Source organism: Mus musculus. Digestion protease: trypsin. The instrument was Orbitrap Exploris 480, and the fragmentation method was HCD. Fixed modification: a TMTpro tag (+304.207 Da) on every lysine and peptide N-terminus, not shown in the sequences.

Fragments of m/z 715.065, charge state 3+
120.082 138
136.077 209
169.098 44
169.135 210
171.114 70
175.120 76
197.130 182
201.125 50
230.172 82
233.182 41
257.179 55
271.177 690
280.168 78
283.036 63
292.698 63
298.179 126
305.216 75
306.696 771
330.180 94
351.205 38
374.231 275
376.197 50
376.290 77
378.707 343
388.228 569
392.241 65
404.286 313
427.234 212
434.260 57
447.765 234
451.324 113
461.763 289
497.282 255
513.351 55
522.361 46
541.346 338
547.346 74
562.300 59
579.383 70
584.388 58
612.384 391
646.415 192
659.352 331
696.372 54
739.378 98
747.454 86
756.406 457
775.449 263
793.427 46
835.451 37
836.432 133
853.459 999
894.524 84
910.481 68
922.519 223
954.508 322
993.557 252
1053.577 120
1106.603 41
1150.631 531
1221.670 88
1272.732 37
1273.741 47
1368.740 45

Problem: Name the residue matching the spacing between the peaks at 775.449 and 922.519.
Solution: The match is phenylalanine (F): gap 147.070, residue mass 147.068.

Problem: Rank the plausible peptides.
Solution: VHAYFAPVTPPPSVGGSR
Confidence: high, 99%

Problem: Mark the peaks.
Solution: y1 at 175.120, y4 at 376.197, y6 at 562.300, y7 at 659.352, y7 2+ at 330.180, y8 at 756.406, y8 2+ at 378.707, y9 at 853.459, y9 2+ at 427.234, y10 at 954.508, y11 at 1053.577, y12 at 1150.631, y13 at 1221.670, y14 at 1368.740, b1 at 404.286, b2 at 541.346, b2 2+ at 271.177, b3 at 612.384, b3 2+ at 306.696, b4 at 775.449, b4 2+ at 388.228, b5 at 922.519, b5 2+ at 461.763, b6 at 993.557, b6 2+ at 497.282, y8-NH3 at 739.378, y9-H2O at 835.451, y9-NH3 at 836.432, a1 at 376.290, a2 at 513.351, a3 at 584.388, a4 at 747.454, a5 at 894.524, internal AP at 169.098, internal PV-CO at 169.135, internal PV at 197.130, internal VT at 201.125, internal PVT-H2O at 280.168, internal PVT at 298.179, F immonium at 120.082, Y immonium at 136.077, cleaved tag at 305.216

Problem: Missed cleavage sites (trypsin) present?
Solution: No.

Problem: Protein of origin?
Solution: F-box/LRR-repeat protein 20 (Fbxl20, Q9CZV8), residues 409 to 426.